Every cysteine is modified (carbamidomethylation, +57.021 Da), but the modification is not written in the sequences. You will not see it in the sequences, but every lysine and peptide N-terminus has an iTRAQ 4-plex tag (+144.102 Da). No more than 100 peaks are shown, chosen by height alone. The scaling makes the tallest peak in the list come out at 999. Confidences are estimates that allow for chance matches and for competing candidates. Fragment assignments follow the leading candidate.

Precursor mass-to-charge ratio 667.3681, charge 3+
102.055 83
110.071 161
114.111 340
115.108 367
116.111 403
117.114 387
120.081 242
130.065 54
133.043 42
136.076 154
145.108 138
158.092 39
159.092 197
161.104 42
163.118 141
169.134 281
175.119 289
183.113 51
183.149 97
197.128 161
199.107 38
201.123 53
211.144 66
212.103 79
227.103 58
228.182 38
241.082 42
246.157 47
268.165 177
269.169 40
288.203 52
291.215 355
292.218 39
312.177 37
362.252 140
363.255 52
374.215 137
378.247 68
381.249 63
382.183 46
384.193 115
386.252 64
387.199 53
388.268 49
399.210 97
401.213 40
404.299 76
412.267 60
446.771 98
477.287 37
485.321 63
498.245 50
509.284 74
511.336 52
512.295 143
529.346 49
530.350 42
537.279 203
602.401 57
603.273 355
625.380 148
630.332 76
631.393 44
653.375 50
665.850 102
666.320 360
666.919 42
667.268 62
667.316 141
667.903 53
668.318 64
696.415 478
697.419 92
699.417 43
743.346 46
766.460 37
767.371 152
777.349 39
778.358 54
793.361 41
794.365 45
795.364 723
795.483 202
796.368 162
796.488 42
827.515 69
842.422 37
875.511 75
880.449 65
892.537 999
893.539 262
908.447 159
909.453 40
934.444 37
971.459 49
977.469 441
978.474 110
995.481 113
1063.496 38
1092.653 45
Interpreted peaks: 892.537 = y8+ | 795.364 = b5+ | 696.415 = y6+ | 977.469 = b7-H2O+ | 116.111 = tag reporter | 117.114 = tag reporter | 115.108 = tag reporter | 114.111 = tag reporter | 175.119 = y1+ | 169.134 = int PV-CO | 893.539 = y8+ 13C | 537.279 = b3+ | 795.483 = y7+ | 268.165 = int PVA | 796.368 = b5+ 13C | 197.128 = int PV | 110.071 = imm(H) | 908.447 = b6+ | 136.076 = imm(Y) | 767.371 = a5+ | 625.380 = y5+ | 512.295 = y4+ | 145.108 = cleaved tag | 374.215 = b2+ | 995.481 = b7+ | 978.474 = b7-H2O+ 13C | 446.771 = y8++ | 399.210 = y3+ | 183.149 = int IP-CO | 697.419 = y6+ 13C | 102.055 = imm(E) | 875.511 = y8-NH3+ | 509.284 = a3+ | 211.144 = int IP | 880.449 = a6+ | 381.249 = int IPVA | 201.123 = int IS | 183.113 = int IS-H2O | 246.157 = b1+ | 382.183 = y3-NH3+ | 1092.653 = y10+ | 796.488 = y7+ 13C | 269.169 = int PVA 13C | 909.453 = b6+ 13C | 777.349 = b5-H2O+ | 158.092 = y1-NH3+ | 312.177 = y2+
Plausible peptides:
  TQYEEISIPVALLSHR: 99%
Chemical formula: C87[13C]3H146N23[15N]O27
Calculated mass: 1999.0860 Da
Matched intensity: 66%
Bonds covered: 14 of 15
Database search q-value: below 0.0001
Species: Mus musculus
Observed mass: 1999.082 Da

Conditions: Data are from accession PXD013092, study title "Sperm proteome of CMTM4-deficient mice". The sample material stems from Mus musculus. Experimental condition: material: sperm; itraq mix: Cmtm4 knockout and wild type. enzyme=trypsin. Spectra from Q Exactive.